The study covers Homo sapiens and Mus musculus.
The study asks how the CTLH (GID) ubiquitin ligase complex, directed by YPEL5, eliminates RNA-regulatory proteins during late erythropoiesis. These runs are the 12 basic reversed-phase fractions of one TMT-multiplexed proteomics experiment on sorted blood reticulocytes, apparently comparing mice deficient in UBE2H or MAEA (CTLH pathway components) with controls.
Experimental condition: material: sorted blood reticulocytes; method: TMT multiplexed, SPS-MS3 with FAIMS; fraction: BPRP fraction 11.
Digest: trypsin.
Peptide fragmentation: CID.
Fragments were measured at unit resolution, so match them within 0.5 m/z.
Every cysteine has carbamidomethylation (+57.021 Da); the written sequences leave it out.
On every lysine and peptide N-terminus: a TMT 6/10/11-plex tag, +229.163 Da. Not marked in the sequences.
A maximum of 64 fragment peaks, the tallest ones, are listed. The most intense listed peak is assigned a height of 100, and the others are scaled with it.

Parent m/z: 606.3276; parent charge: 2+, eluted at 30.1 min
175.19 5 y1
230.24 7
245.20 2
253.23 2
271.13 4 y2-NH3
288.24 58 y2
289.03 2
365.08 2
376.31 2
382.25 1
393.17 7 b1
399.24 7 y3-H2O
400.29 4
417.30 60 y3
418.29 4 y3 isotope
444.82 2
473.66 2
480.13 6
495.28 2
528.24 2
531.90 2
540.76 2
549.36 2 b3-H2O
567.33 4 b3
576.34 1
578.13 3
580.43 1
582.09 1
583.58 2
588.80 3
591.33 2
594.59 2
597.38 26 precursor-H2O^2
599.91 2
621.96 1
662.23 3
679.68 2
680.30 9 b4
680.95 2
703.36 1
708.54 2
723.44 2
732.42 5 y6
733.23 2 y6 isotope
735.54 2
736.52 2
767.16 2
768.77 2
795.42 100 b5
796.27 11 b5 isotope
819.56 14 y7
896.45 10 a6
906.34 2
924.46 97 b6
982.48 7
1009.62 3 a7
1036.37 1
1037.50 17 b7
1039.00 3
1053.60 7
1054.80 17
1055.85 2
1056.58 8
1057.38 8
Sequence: YSSLDELR
Posterior probability: 0.99
Other possibilities: none found
PTMs: only the fixed ones
Calculated mass: 1210.6397 Da
Share of listed intensity explained: 77%
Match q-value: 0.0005
Protein match: Gag protein (gag, Q7TQ39)
Taxon: Mus musculus
Residues the ladder does not order: none